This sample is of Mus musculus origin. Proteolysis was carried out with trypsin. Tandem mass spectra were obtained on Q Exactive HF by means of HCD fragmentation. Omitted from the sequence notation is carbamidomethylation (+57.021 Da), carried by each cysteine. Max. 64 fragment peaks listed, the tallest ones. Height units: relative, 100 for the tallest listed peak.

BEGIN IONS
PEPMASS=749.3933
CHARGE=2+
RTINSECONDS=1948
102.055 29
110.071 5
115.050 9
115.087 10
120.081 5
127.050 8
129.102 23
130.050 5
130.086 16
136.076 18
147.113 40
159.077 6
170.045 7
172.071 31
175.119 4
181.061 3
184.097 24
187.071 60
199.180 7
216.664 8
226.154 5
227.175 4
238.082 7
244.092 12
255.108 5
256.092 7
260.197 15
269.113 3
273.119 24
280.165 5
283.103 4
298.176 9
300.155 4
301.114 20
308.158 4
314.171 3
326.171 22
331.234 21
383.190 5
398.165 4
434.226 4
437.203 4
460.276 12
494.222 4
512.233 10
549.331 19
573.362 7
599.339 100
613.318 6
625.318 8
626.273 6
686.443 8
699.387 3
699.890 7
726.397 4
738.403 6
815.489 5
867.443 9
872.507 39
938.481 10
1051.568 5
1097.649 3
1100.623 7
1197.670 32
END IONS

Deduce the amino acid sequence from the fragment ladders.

Precursor: m/z 749.3933; charge: 2+; neutral mass: 1496.772 Da.

y series from the C-terminal end, starting value H2O + H+ (19.018):
y1 147.113: +128.095 = K
y2 260.197: +113.084 = L/I
y3 331.234: +71.037 = A
y4 460.276: +129.042 = E
y5 573.362: +113.086 = L/I
y6 686.443: +113.081 = L/I
y7 815.489: +129.046 = E
y8 872.507: +57.018 = G
y? 1100.623: +228.116 = possibly D + L/I, or E + V
y? 1197.670: +97.047 = P
Beyond the last y ion, up to the whole peptide (MH+): 300.11 = possibly H + Y, or N + W

b series, N-terminal residue first, counted from a proton (1.007):
b? 115.050: +114.043 = possibly N, or G + G
b? 172.071: +57.021 = G
b? 301.114: +129.043 = E
b? 398.165: +97.051 = P
b? 626.273: +228.108 = possibly D + L/I, or E + V, or M + P

These steps get as far as [114.043 Da]GEP[228.108 Da]GELLEALK, leaving the gaps open. L stands for leucine or isoleucine, which have the same mass.

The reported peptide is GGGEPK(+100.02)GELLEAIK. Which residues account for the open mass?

- GG: calculated 114.043, observed 114.043
- K(+100.02): calculated 228.111, observed 228.108
The peptide's calculated mass is 1496.772 Da.

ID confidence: very high
Ions assigned:
y10^2	599.339
int GE	187.071
y1	147.113
y8	872.507
y10	1197.670
b3	172.071
E immonium	102.055
a4	273.119
y1-H2O	129.102
int PK(+100.02)	326.171
y3	331.234
b4	301.114
y1-NH3	130.086
y2	260.197
y4	460.276
int GGE	244.092
int GEPK(+100.02)	512.233
int PK(+100.02)-CO	298.176
b2	115.050
y6	686.443
int PK(+100.02)GEL	625.318
y5	573.362
int LL-CO	199.180
y9	1100.623
int GE-CO	159.077
int PK(+100.02)GELL	738.403
b6	626.273
int PK(+100.02)G	383.190
y7	815.489
int GEL	300.155
int LL	227.175
b5	398.165
b4-H2O	283.103
int LEA	314.171